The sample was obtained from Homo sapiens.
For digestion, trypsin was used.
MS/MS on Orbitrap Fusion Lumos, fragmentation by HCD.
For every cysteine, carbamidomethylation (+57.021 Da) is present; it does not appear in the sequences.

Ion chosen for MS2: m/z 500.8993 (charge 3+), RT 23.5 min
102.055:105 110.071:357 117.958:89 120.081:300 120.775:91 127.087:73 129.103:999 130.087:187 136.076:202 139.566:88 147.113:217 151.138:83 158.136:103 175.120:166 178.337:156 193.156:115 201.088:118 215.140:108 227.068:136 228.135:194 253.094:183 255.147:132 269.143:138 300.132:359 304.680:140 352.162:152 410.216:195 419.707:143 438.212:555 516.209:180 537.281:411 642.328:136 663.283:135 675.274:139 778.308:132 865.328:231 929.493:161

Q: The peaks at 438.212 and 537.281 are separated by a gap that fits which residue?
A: Measured gap 99.069 versus residue mass 99.068: a match to valine (V).

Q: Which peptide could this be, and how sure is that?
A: GKDHVVSDFSEHGS - firm

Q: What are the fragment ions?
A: 102.055 Imm-E, 110.071 Imm-H, 120.081 Imm-F, 269.143 b5^2, 300.132 y3, 352.162 int DHV, 410.216 a4, 419.707 b8^2, 438.212 b4, 516.209 y5, 537.281 b5, 663.283 y6, 778.308 y7, 865.328 y8

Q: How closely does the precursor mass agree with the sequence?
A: With a calculated m/z of 500.8953, the error comes to +8.0 ppm.

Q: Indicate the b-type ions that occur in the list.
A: b4, b5 and b8.

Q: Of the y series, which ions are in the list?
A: y3, y5, y6, y7 and y8.

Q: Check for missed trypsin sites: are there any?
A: The peptide has 1, after K2.